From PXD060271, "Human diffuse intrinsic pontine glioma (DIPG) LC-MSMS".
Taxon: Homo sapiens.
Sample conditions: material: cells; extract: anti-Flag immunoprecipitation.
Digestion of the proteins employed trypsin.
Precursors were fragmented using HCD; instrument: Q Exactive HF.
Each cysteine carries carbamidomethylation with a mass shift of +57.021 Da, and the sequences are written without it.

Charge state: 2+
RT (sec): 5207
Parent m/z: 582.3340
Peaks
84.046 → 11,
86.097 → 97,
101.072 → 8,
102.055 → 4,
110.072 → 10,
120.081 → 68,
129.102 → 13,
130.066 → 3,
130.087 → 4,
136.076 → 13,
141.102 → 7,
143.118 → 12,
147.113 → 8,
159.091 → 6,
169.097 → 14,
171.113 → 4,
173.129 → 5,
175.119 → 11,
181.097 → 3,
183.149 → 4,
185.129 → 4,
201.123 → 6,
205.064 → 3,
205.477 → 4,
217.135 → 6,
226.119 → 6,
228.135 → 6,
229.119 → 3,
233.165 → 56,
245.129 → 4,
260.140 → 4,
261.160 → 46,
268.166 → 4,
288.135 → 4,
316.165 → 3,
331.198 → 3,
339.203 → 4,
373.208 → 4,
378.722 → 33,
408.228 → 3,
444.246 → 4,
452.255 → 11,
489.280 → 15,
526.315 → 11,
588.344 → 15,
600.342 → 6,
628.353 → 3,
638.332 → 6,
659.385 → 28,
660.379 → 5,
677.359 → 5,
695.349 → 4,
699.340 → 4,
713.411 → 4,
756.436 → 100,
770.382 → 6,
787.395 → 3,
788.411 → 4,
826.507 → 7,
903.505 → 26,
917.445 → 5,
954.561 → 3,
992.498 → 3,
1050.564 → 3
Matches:
- LFFPAVSLNR (very high)
Mods: none | Monoisotopic mass: 1162.6499 Da | Error: +3.1 ppm | Cleavages seen: 7 of 9 | Measured neutral mass: 1162.653 Da | Cleavage: one end was not made by the enzyme
Explained peaks: {"Imm-L/I": 86.10, "Imm-F": 120.08, "int PA-CO": 141.10, "int AV-CO": 143.12, "int PA": 169.10, "int AV": 171.11, "int SL-CO": 173.13, "y1": 175.12, "int SL": 201.12, "int FP-CO": 217.14, "int LN": 228.14, "a2": 233.17, "int FP": 245.13, "b2": 261.16, "int PAV": 268.17, "int FPA": 316.17, "y7^2": 378.72, "b3": 408.23, "y8^2": 452.26, "y4": 489.28, "y5": 588.34, "y6": 659.39, "y7": 756.44, "y8": 903.51, "y9": 1050.56}